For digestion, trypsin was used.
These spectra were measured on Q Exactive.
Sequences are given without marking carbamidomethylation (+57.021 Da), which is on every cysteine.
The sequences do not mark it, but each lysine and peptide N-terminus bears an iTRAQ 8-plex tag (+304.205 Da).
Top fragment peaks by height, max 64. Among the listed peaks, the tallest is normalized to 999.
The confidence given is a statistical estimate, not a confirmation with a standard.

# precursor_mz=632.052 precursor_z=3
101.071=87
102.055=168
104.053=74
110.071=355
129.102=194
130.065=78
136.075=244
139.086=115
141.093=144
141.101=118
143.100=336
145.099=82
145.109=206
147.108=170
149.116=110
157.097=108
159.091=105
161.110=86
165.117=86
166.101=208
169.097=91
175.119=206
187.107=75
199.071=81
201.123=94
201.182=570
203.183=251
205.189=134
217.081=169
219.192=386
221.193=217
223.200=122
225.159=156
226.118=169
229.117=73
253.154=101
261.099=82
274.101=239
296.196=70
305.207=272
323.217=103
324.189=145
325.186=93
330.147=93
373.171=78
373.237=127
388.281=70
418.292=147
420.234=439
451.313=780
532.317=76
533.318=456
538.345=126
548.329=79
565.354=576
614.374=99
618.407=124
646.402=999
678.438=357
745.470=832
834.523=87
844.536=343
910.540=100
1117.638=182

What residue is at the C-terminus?
Lysine (K).

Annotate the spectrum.
451.313 [y(1) +K], 565.354 [y(2) +N], 678.438 [y(3) +L], 834.523 [y(5) +GV], 420.234 [b(1) +D], 533.318 [b(2) +L], 646.402 [b(3) +L], 745.470 [b(4) +V], 844.536 [b(5) +V], 1117.638 [b(8) +SEG], 548.329 [y(2)-NH3], 618.407 [a(3)], 274.101 [internal SEG], 373.171 [internal VSEG], 102.055 [immonium E], 305.207 [tag ion]

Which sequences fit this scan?
DLLVVSEGVLNK
Posterior probability: 99%
Competing matches: none in contention